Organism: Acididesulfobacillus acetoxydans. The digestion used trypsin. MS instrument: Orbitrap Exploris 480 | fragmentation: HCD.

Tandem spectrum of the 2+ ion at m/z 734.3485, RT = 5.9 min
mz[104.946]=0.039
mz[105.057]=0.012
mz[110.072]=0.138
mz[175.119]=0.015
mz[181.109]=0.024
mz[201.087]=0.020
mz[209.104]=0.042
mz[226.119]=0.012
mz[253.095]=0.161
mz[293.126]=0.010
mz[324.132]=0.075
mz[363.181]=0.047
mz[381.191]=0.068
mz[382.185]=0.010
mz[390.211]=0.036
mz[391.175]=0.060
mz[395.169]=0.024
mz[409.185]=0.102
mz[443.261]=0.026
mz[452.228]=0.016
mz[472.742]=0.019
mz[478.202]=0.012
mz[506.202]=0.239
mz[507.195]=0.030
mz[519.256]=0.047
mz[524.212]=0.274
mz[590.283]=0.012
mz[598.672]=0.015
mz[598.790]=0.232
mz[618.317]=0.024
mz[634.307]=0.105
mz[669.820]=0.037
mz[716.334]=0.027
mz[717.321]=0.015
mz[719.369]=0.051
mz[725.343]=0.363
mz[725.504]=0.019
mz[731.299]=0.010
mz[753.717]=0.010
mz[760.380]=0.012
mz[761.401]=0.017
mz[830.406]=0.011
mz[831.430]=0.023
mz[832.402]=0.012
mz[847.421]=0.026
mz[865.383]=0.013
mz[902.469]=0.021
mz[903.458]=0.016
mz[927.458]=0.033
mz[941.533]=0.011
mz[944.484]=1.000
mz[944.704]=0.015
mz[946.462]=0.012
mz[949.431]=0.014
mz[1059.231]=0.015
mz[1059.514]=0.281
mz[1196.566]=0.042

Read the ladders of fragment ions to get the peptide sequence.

The precursor at m/z 734.3485 with charge 2+ has a neutral mass of 1466.682 Da.

The y ladder begins at 19.018 (water plus a proton) and is read from the C-terminus:
y1 175.119: +156.101 = R
y3 390.211: +215.092 = a gap (could be N + T, or Q + S, in either order)
y4 519.256: +129.045 = E
y5 618.317: +99.061 = V
y6 719.369: +101.052 = T
y7 847.421: +128.052 = Q
y8 944.484: +97.063 = P
y9 1059.514: +115.030 = D
y10 1196.566: +137.052 = H
Step from the last y ion to MH+: 271.12 = a gap (could be D + R, in either order)

Here is the b series, read from the N-terminus and starting from a proton (1.007):
b2 201.087: +200.080 = a gap (could be A + E, or C + P, in either order)
b4 409.185: +208.098 = a gap (could be A + H, in either order)
b5 524.212: +115.027 = D
b? 949.431: +425.219 = residues left unassigned

Joining the ladders at b 201.087 and y 1196.566: 71.04 = A

Partial sequence: [200.080]AHDPQTVE[215.092]R.

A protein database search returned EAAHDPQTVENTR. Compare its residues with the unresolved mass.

EA weighs 200.080, for the gap of 200.080.
NT weighs 215.091, for the gap of 215.092.
Whole peptide: calculated 1466.675 Da, measured 1466.682.

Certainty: high
Explained peaks: [(110.07, "immonium H"), (175.12, "y1"), (181.11, "int(AH-CO)"), (201.09, "b2"), (209.10, "int(AH)"), (226.12, "int(PQ)"), (253.10, "int(HD)"), (324.13, "int(AHD)"), (381.19, "a4"), (390.21, "y3"), (391.18, "b4-H2O"), (395.17, "int(AAHD)"), (409.19, "b4"), (472.74, "y8++"), (478.20, "int(HDPQ)"), (506.20, "b5-H2O"), (519.26, "y4"), (524.21, "b5"), (590.28, "y10-NH3++"), (598.79, "y10++"), (618.32, "y5"), (634.31, "y11++"), (669.82, "y12++"), (719.37, "y6"), (725.34, "parent-H2O++"), (731.30, "b7-H2O"), (830.41, "y7-NH3"), (847.42, "y7"), (927.46, "y8-NH3"), (944.48, "y8"), (949.43, "b9"), (1059.51, "y9"), (1196.57, "y10")]